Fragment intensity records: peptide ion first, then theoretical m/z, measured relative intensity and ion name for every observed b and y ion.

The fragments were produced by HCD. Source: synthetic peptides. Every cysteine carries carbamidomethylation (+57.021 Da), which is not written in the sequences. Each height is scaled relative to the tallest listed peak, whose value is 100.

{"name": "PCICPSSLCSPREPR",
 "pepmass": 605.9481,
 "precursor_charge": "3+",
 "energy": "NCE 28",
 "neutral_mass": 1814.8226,
 "mz": [175.119, 258.091, 272.172, 371.175, 531.205, 551.277, 594.793, 643.320, 723.335, 772.836, 779.877, 859.892],
 "rel": [2, 30, 30, 10, 6, 2, 2, 61, 100, 15, 86, 26],
 "ann": ["y(1)", "b(2)", "y(2)", "b(3)", "b(4)", "y(9)²⁺", "y(10)²⁺", "y(11)²⁺", "y(12)²⁺", "b(13)²⁺", "y(13)²⁺", "y(14)²⁺"]}

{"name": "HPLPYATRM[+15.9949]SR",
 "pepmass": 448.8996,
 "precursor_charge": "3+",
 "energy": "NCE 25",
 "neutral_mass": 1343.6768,
 "mz": [175.119, 235.119, 262.151, 348.203, 409.186, 445.256, 450.721, 468.756, 499.248, 555.790, 585.790, 604.316, 608.319, 679.356],
 "rel": [1, 6, 1, 1, 1, 1, 1, 1, 21, 10, 1, 100, 1, 1],
 "ann": ["y(1)", "b(2)", "y(2)", "b(3)", "y(3)", "b(4)", "y(7)²⁺", "b(8)²⁺", "y(8)²⁺", "y(9)²⁺", "b(10)²⁺", "y(10)²⁺", "b(5)", "b(6)"]}

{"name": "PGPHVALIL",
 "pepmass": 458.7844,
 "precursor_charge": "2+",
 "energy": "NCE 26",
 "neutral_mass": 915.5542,
 "mz": [132.102, 245.186, 280.153, 336.695, 389.193, 393.237, 488.262, 559.299, 672.383, 785.467],
 "rel": [28, 21, 8, 33, 5, 12, 10, 15, 100, 41],
 "ann": ["y(1)", "y(2)", "b(6)²⁺", "b(7)²⁺", "b(4)", "b(8)²⁺", "b(5)", "b(6)", "b(7)", "b(8)"]}

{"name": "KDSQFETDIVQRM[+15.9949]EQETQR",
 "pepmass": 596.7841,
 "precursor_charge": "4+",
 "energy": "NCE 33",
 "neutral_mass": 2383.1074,
 "mz": [166.084, 175.119, 230.114, 244.129, 303.178, 331.161, 331.167, 368.169, 395.688, 404.225, 418.693, 459.220, 476.206, 533.268, 547.256, 606.288, 611.286, 660.820, 661.326, 717.362, 735.331, 737.339, 774.875, 825.399, 836.378, 862.401, 951.405, 1064.490],
 "rel": [2, 75, 4, 16, 11, 6, 6, 5, 3, 33, 5, 34, 3, 25, 19, 37, 72, 100, 80, 36, 22, 4, 34, 29, 4, 4, 34, 10],
 "ann": ["b(3)²⁺", "y(1)", "b(4)²⁺", "b(2)", "y(2)", "b(3)", "y(5)²⁺", "b(6)²⁺", "y(6)²⁺", "y(3)", "b(7)²⁺", "b(4)", "b(8)²⁺", "y(4)", "y(8)²⁺", "b(5)", "y(9)²⁺", "y(10)²⁺", "y(5)", "y(11)²⁺", "b(6)", "b(18)³⁺", "y(12)²⁺", "y(13)²⁺", "b(7)", "b(14)²⁺", "b(8)", "b(9)"]}

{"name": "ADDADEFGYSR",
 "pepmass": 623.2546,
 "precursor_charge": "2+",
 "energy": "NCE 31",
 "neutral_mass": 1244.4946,
 "mz": [175.119, 187.071, 262.151, 302.098, 373.135, 425.214, 437.190, 482.236, 488.162, 617.205, 629.304, 758.347, 764.273, 873.374, 944.411, 1059.438],
 "rel": [12, 61, 20, 100, 9, 9, 1, 64, 7, 3, 55, 33, 1, 36, 11, 8],
 "ann": ["y(1)", "b(2)", "y(2)", "b(3)", "b(4)", "y(3)", "y(7)²⁺", "y(4)", "b(5)", "b(6)", "y(5)", "y(6)", "b(7)", "y(7)", "y(8)", "y(9)"]}

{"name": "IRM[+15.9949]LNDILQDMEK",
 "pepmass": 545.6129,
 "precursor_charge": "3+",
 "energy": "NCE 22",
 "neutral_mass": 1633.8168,
 "mz": [147.113, 276.155, 322.681, 325.644, 380.195, 382.186, 407.196, 436.737, 438.728, 493.279, 522.223, 530.312, 557.308, 614.821, 644.355, 650.281, 680.342, 759.382, 763.365, 872.466, 876.450, 985.550, 991.477],
 "rel": [5, 1, 5, 2, 40, 19, 1, 23, 2, 7, 11, 8, 1, 2, 6, 43, 1, 54, 100, 30, 6, 3, 5],
 "ann": ["y(1)", "y(2)", "b(5)²⁺", "y(5)²⁺", "b(6)²⁺", "y(6)²⁺", "y(3)", "b(7)²⁺", "y(7)²⁺", "b(8)²⁺", "y(4)", "b(4)", "b(9)²⁺", "b(10)²⁺", "b(5)", "y(5)", "b(11)²⁺", "b(6)", "y(6)", "b(7)", "y(7)", "b(8)", "y(8)"]}

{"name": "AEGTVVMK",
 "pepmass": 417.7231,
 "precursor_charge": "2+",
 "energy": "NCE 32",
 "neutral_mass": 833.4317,
 "mz": [147.113, 201.087, 258.108, 278.153, 377.222, 476.290, 577.338, 634.359, 763.402],
 "rel": [55, 58, 6, 74, 51, 14, 10, 100, 14],
 "ann": ["y(1)", "b(2)", "b(3)", "y(2)", "y(3)", "y(4)", "y(5)", "y(6)", "y(7)"]}

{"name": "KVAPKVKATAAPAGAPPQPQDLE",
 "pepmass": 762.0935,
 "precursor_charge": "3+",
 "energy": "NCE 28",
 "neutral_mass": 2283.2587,
 "mz": [148.060, 228.171, 261.145, 299.208, 376.171, 504.230, 533.343, 581.869, 601.283, 617.388, 623.424, 645.898, 681.417, 729.943, 778.470, 842.499, 923.447, 955.055, 994.641, 1012.568, 1065.678, 1233.768, 1290.789, 1361.826],
 "rel": [10, 2, 8, 8, 2, 1, 8, 1, 53, 3, 1, 7, 53, 14, 5, 100, 27, 5, 2, 10, 9, 3, 2, 26],
 "ann": ["y(1)", "b(2)", "y(2)", "b(3)", "y(3)", "y(4)", "b(11)²⁺", "b(12)²⁺", "y(5)", "b(13)²⁺", "b(6)", "b(14)²⁺", "b(15)²⁺", "b(16)²⁺", "b(17)²⁺", "b(18)²⁺", "y(8)", "b(20)²⁺", "b(10)", "b(21)²⁺", "b(11)", "b(13)", "b(14)", "b(15)"]}

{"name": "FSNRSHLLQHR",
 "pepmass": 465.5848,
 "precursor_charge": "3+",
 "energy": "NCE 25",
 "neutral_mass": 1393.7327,
 "mz": [175.119, 235.108, 277.164, 312.178, 333.706, 365.175, 421.717, 440.236, 478.259, 542.288, 553.320, 580.823, 610.818, 624.339, 666.405, 729.343, 842.427, 1083.569],
 "rel": [18, 4, 7, 12, 38, 81, 81, 52, 35, 15, 100, 43, 6, 81, 45, 54, 4, 3],
 "ann": ["y(1)", "b(2)", "y(4)²⁺", "y(2)", "y(5)²⁺", "b(6)²⁺", "b(7)²⁺", "y(3)", "b(8)²⁺", "b(9)²⁺", "y(4)", "y(9)²⁺", "b(10)²⁺", "y(10)²⁺", "y(5)", "b(6)", "b(7)", "b(9)"]}

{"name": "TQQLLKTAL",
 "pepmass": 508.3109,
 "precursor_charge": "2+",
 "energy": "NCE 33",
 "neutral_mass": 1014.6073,
 "mz": [132.102, 203.139, 230.114, 304.187, 356.721, 358.172, 407.245, 432.282, 471.256, 545.366, 658.450, 786.508, 813.483, 884.520],
 "rel": [23, 14, 100, 6, 1, 31, 2, 50, 16, 42, 23, 28, 8, 5],
 "ann": ["y(1)", "y(2)", "b(2)", "y(3)", "b(6)²⁺", "b(3)", "b(7)²⁺", "y(4)", "b(4)", "y(5)", "y(6)", "y(7)", "b(7)", "b(8)"]}

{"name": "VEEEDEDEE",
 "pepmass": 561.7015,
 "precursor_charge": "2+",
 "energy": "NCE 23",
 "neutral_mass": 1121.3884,
 "mz": [148.060, 229.118, 731.273, 846.300, 975.343],
 "rel": [100, 19, 19, 41, 45],
 "ann": ["y(1)", "b(2)", "b(6)", "b(7)", "b(8)"]}